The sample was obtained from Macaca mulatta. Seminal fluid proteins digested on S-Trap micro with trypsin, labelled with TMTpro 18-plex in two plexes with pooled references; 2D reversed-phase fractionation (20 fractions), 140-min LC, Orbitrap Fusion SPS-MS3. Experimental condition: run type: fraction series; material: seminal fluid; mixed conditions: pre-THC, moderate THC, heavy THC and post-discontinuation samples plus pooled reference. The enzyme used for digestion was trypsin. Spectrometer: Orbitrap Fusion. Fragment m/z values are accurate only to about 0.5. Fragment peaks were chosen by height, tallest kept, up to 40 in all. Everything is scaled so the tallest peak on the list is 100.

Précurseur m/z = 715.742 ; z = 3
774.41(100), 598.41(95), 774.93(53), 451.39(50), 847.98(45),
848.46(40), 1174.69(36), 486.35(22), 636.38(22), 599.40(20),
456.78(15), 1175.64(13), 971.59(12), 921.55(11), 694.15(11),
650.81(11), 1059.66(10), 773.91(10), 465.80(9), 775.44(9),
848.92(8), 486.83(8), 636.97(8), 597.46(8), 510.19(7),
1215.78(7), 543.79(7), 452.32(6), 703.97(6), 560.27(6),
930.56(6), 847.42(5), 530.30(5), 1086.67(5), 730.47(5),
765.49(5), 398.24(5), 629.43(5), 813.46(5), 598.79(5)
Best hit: (+304.21)-NPLTTVEDPYLFK(+304.21)
Estimated confidence: confident, 99%
Mods: a TMTpro tag on the N-terminus and a TMTpro tag on K13
Calculated monoisotopic mass: 2144.2015 Da
Cleavages seen: 8 of 12
Order taken from the database: N1-L3, T5-V6, Y10-L11
Assignments: 451.39: y1 | 452.32: y1 M+1 | 456.78: b6-18(2+) | 465.80: b6(2+) | 486.35: y5(2+) | 530.30: b7(2+) | 543.79: y6(2+) | 598.41: y2 | 629.43: b3 | 636.38: b9(2+) | 730.47: b4 | 765.49: b11-18(2+) | 774.41: b11(2+) | 813.46: b5-18 | 847.98: b12(2+) | 930.56: b6 | 971.59: y5 | 1059.66: b7 | 1086.67: y6 | 1174.69: b8 | 1175.64: b8 M+1 | 1215.78: y7